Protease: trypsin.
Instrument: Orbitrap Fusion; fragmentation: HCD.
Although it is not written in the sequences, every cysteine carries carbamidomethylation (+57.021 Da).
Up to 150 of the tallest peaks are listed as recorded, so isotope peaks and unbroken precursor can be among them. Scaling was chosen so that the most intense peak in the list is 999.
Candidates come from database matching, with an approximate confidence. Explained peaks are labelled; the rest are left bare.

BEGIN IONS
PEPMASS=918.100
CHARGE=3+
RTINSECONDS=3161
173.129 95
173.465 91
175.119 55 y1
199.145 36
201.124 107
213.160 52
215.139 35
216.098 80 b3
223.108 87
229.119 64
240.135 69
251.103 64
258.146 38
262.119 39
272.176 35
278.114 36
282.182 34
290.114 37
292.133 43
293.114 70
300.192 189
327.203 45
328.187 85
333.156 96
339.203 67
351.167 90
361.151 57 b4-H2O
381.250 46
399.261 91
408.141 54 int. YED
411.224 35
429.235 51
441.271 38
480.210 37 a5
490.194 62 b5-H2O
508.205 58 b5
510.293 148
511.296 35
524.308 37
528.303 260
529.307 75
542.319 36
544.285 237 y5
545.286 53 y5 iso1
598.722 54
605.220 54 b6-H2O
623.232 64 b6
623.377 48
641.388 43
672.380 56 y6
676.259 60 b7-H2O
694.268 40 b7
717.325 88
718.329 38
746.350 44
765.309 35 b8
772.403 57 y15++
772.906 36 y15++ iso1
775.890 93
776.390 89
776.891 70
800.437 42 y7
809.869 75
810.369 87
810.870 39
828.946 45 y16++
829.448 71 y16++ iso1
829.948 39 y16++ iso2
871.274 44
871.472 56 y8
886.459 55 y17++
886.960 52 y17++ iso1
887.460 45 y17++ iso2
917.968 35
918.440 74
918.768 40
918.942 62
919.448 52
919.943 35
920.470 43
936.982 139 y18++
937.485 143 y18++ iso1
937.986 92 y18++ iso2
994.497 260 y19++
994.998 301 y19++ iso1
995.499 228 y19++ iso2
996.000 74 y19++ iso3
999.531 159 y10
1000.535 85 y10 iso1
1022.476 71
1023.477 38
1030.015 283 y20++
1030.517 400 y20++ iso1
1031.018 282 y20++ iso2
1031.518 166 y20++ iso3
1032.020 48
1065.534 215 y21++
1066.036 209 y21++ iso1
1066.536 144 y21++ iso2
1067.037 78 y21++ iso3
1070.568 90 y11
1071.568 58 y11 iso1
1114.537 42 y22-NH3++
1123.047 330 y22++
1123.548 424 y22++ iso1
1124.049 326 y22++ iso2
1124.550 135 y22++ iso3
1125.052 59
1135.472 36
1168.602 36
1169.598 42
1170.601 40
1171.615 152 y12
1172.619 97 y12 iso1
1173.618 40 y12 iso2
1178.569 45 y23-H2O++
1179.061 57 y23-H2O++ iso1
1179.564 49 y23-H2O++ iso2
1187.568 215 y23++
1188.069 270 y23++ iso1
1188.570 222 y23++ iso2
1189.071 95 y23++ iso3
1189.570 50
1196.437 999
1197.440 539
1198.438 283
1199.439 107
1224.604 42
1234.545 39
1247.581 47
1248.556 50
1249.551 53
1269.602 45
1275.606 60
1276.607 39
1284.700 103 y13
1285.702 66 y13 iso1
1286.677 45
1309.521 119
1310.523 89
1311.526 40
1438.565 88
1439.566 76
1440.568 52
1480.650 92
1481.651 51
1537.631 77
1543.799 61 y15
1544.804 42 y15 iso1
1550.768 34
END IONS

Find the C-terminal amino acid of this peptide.
Arginine, written R.

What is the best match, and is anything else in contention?
AGSYEDAADTDICVLTAGAAQKPGQSR
Assignment confidence: 0.99
Probable co-eluting peptide: SIVVEIPEVDCECCK, charge 2, m/z 918.91; its peaks: 201.124 b2 | 300.192 b3 | 399.261 b4 | 528.303 b5 | 641.388 b6 | 871.274 y6 | 1196.437 y9 | 1309.521 y10 | 1438.565 y11 | 1537.631 y12